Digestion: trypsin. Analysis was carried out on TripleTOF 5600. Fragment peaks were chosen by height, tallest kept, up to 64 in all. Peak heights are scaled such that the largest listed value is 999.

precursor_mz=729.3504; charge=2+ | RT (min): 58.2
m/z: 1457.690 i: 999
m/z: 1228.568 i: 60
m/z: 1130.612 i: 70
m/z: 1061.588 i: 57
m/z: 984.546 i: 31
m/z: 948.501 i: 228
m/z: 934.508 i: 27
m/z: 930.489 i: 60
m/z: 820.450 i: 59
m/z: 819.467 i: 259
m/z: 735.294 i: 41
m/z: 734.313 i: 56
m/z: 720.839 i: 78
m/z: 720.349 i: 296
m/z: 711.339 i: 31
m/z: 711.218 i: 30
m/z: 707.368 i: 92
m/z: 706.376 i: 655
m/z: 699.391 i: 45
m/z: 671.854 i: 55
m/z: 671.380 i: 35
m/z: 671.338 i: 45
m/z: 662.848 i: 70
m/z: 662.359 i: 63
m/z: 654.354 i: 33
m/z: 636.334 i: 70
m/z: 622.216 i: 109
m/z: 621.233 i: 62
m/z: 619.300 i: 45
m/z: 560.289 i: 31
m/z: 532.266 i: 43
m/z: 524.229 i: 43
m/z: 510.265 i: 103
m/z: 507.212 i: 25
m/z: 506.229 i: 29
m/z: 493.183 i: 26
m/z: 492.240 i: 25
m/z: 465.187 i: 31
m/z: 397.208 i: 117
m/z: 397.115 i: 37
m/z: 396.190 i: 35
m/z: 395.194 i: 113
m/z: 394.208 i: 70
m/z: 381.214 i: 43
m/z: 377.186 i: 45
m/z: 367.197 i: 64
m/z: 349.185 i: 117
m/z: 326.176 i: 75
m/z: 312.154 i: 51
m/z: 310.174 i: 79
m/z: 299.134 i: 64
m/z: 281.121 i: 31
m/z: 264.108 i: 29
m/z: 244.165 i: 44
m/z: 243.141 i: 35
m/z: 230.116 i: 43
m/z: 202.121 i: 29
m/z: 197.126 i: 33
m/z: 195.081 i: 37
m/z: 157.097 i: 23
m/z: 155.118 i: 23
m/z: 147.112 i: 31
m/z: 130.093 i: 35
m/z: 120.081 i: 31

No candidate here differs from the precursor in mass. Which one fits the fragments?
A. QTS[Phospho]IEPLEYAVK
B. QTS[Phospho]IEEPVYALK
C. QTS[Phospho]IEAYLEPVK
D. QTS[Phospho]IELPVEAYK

Choice D, QTS[Phospho]IELPVEAYK. Matched b and y ions: 7 for A, 7 for B, 7 for C and 11 for D.

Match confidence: 95%
Fragment assignments: 147.112 (y1), 202.121 (a2), 230.116 (b2), 299.134 (b3-H3PO4), 310.174 (y2), 381.214 (y3), 397.115 (b3), 397.208 (int PVEA), 492.240 (y4-H2O), 510.265 (y4), 621.233 (b5-H2O), 622.216 (b5-NH3), 654.354 (b6-H3PO4), 706.376 (y6), 720.349 (prec-H2O^2), 720.839 (prec-NH3^2), 734.313 (b6-H2O), 735.294 (b6-NH3), 819.467 (y7), 930.489 (y8-H2O), 948.501 (y8), 1061.588 (y9), 1130.612 (y10-H3PO4), 1228.568 (y10), 1457.690 (prec)